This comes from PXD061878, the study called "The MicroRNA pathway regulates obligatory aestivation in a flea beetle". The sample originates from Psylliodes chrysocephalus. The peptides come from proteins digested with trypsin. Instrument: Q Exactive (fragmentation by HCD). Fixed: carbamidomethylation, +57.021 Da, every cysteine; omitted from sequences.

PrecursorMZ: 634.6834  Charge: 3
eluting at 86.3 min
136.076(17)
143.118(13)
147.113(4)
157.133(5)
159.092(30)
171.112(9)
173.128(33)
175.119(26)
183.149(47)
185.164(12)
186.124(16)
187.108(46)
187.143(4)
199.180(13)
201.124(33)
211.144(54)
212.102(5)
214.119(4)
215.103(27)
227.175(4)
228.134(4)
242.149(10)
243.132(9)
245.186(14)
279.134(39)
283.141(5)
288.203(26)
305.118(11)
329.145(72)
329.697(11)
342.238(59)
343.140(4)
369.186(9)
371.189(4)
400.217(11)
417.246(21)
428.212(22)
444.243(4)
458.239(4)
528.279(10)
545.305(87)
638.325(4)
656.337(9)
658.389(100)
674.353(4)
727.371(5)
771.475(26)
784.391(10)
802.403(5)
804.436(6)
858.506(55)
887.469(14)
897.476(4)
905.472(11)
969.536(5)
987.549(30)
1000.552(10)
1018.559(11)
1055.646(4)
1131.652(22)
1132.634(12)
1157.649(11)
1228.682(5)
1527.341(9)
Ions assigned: 143.118 is int. GL-CO; 159.092 is immonium W; 171.112 is int. GL; 173.128 is a2; 175.119 is y1; 199.180 is int. LI-CO; 201.124 is b2; 227.175 is int. LI; 242.149 is int. IQ; 243.132 is int. LE; 288.203 is y2; 329.697 is y5++; 400.217 is y3-NH3; 417.246 is y3; 528.279 is y4-NH3; 545.305 is y4; 656.337 is b6-H2O; 658.389 is y5; 674.353 is b6; 727.371 is b7-H2O; 771.475 is y6; 802.403 is b8; 858.506 is y7; 897.476 is b9-H2O; 969.536 is y8-H2O; 987.549 is y8; 1157.649 is y10; 1228.682 is y11
Candidates:
  VTWSSIAGLESLIQELR (firm, 99%)
Modifications: none
Elemental formula: C85H140N22O27
Theoretical neutral mass: 1901.0258 Da
Error: +1.3 ppm
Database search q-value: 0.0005
Protein: AAA+ ATPase domain-containing protein (PSYICH_LOCUS6065, A0A9P0G7K1)
Residues: 88-104